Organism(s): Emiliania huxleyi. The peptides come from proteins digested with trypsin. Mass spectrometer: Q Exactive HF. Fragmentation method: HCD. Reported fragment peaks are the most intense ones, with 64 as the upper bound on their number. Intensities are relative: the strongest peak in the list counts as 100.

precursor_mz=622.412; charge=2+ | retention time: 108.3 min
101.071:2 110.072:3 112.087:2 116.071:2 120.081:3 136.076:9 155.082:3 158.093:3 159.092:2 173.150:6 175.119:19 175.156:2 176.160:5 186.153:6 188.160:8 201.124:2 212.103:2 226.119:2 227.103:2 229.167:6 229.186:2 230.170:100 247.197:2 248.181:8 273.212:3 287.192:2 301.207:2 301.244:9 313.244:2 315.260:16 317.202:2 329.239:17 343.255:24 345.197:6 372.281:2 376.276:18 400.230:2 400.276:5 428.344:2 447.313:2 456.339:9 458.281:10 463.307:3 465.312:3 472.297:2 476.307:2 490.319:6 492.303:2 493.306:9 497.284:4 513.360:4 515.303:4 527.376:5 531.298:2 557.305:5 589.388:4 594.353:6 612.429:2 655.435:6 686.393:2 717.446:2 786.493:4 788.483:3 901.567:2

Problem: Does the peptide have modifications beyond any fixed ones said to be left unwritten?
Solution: Yes, namely a TMT 6/10/11-plex tag on the N-terminus and a TMT 6/10/11-plex tag on K7.

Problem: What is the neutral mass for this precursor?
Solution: Result 1242.809 Da; calc: (m/z − 1.00728) × 2.

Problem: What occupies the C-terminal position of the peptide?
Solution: Lysine (K)

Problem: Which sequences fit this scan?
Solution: [TMT6plex]-LLAQVNK[TMT6plex]
P(correct): 0.98

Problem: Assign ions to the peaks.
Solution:
376.276,y1+
490.319,y2+
589.388,y3+
717.446,y4+
788.483,y5+
901.567,y6+
343.255,b1+
456.339,b2+
527.376,b3+
655.435,b4+
315.260,a1+
428.344,a2+
101.071,imm(Q)
230.170,intact tag

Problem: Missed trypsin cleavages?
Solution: Missed sites: 0.

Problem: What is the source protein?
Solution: D-3-phosphoglycerate dehydrogenase (EMIHUDRAFT_465676, R1D022), residues 397 to 403; number of other genes with the same peptide: 3.

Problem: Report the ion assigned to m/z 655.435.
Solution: The ion observed at m/z 655.435 is b4+. It represents the first 4 residues (LLAQ), charge 1+.

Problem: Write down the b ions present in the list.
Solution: b1, b2, b3 and b4.